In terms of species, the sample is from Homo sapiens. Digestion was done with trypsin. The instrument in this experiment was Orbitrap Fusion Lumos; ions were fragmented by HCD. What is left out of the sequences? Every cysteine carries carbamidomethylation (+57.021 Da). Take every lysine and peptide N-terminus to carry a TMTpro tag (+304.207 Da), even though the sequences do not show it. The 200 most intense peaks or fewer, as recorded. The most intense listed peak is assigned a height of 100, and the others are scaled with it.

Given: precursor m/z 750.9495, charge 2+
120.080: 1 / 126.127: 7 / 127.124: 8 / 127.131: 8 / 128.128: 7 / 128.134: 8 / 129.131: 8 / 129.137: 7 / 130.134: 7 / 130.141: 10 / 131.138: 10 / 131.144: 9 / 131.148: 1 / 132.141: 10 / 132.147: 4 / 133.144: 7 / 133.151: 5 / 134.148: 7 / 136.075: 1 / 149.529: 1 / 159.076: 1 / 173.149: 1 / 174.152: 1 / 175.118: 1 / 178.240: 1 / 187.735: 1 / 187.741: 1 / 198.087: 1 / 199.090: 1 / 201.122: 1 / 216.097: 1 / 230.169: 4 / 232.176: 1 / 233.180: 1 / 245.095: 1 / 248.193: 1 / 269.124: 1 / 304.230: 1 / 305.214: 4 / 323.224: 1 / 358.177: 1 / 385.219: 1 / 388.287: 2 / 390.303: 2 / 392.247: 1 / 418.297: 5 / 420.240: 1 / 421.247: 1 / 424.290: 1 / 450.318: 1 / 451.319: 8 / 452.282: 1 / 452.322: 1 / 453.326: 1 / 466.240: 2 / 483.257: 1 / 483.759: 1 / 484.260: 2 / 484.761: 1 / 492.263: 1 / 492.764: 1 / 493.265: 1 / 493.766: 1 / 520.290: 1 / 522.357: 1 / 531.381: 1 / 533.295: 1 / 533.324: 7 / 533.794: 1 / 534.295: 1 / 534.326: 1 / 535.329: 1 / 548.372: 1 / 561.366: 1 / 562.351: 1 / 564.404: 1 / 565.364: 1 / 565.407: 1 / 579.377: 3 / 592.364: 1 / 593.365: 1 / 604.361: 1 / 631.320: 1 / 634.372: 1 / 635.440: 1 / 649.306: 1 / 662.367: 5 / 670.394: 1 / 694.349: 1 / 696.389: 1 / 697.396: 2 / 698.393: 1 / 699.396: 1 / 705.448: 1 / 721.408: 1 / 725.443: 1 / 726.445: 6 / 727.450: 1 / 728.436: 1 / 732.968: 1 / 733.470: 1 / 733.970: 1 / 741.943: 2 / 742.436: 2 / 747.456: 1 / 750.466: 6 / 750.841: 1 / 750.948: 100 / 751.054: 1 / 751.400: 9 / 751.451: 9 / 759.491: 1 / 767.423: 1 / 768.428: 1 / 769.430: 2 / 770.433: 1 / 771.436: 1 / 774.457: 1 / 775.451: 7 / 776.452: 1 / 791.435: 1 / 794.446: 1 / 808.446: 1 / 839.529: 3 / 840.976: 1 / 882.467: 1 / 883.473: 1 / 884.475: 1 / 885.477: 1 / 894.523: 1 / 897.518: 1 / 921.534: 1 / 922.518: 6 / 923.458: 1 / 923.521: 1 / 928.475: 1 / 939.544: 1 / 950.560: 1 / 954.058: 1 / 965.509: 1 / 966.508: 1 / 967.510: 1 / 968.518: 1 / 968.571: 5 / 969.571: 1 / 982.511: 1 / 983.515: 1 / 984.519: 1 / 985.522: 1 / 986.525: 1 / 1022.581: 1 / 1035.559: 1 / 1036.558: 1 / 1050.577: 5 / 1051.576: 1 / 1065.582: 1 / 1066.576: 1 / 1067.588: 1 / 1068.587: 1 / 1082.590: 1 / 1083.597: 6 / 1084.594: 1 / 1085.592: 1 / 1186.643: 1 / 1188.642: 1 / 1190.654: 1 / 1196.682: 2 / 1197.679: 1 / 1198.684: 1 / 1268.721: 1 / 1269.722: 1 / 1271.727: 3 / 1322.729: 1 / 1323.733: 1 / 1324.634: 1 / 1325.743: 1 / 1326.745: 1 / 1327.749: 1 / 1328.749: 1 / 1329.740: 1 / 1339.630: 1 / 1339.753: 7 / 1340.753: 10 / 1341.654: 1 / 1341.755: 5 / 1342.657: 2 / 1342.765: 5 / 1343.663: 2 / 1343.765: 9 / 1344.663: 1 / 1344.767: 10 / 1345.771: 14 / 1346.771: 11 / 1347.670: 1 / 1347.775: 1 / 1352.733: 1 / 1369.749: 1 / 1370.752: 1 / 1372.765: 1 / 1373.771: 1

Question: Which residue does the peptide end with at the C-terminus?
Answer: That is lysine (K).

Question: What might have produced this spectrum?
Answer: IDELFQK - almost certain

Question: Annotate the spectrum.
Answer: 451.319 [y1], 579.377 [y2], 726.445 [y3], 839.529 [y4], 968.571 [y5], 1083.597 [y6], 418.297 [b1], 533.324 [b2], 662.367 [b3], 775.451 [b4], 922.518 [b5], 1050.577 [b6], 561.366 [y2-18], 562.351 [y2-17], 950.560 [y5-18], 1065.582 [y6-18], 533.295 [y6-18^2], 533.794 [y6-17^2], 390.303 [a1], 634.372 [a3], 747.456 [a4], 894.523 [a5], 1022.581 [a6], 741.943 [parent-18^2], 750.948 [parent^2], 120.080 [imm(F)], 305.214 [cleaved tag], 126.127 [tag reporter], 127.124 [tag reporter], 127.131 [tag reporter], 128.128 [tag reporter], 128.134 [tag reporter], 129.131 [tag reporter], 129.137 [tag reporter], 130.134 [tag reporter], 130.141 [tag reporter], 131.138 [tag reporter], 131.144 [tag reporter], 131.148 [tag reporter], 132.141 [tag reporter], 132.147 [tag reporter], 133.144 [tag reporter], 133.151 [tag reporter], 134.148 [tag reporter], 452.322 [y1 M+1], 453.326 [y1 M+2], 534.326 [b2 M+1], 727.450 [y3 M+1], 751.451 [parent^2 M+1], 776.452 [b4 M+1], 923.521 [b5 M+1], 969.571 [y5 M+1], 1051.576 [b6 M+1], 1066.576 [y6-18 M+1], 1084.594 [y6 M+1], 1085.592 [y6 M+2]

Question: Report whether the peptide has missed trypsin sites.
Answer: Zero missed sites.